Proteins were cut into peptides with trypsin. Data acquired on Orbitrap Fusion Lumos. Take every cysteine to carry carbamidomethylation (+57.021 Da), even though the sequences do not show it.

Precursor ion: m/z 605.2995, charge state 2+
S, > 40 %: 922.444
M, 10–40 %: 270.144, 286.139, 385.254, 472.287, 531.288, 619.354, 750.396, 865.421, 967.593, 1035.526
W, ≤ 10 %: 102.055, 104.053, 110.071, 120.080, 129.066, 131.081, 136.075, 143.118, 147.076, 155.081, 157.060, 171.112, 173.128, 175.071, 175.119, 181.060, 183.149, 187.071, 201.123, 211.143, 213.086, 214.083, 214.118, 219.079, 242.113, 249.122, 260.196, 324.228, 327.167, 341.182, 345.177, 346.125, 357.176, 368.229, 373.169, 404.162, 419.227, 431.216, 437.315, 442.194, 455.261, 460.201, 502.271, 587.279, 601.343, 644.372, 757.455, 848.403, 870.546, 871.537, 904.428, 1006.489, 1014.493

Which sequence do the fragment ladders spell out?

The neutral mass calculated from the precursor m/z 605.2995 and charge 2+ is 1208.584 Da.

Reading from the C-terminal end, the y series starts at water plus a proton (19.018):
y1 175.119: +156.101 = R
y3 385.254: +210.135 = a gap that may be L/I + P (this step gives no order)
y4 472.287: +87.033 = S
y5 619.354: +147.067 = F
y6 750.396: +131.042 = M
y7 865.421: +115.025 = D
y8 922.444: +57.023 = G
y9 1035.526: +113.082 = L/I
Difference between MH+ and the last y ion: 174.07 = a mass that would fit S + S

Start at 1.007 (a proton) and follow the b series from the N-terminus:
b2 175.071: +174.064 = a mass that would fit S + S
b4 345.177: +170.106 = a gap that may be A + V, or G + L/I (this step gives no order)
b5 460.201: +115.024 = D

Together the steps give (174.064 Da)LGDMFS(210.135 Da)R, with each open stretch written as its mass. Read L as L or I.

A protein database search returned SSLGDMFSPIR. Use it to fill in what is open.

174.064 Da is SS, whose residues add up to 174.064.
210.135 Da is PI, whose residues add up to 210.137.
The whole peptide comes to 1208.586 Da, against 1208.584 measured.

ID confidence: confident, 99%
Marked peaks:
imm M: 104.053
imm F: 120.080
internal LG-CO: 143.118
a2: 147.076
b2-H2O: 157.060
internal LG: 171.112
internal SL-CO: 173.128
b2: 175.071
y1: 175.119
internal PI-CO: 183.149
internal SL: 201.123
internal PI: 211.143
b3-H2O: 270.144
internal LGD: 286.139
b4-H2O: 327.167
b4: 345.177
y3-NH3: 368.229
internal SLGD: 373.169
y3: 385.254
b5-H2O: 442.194
y4-NH3: 455.261
b5: 460.201
y4: 472.287
y5-H2O: 601.343
y5: 619.354
y6: 750.396
y7-NH3: 848.403
y7: 865.421
y8-H2O: 904.428
y8: 922.444
y9: 1035.526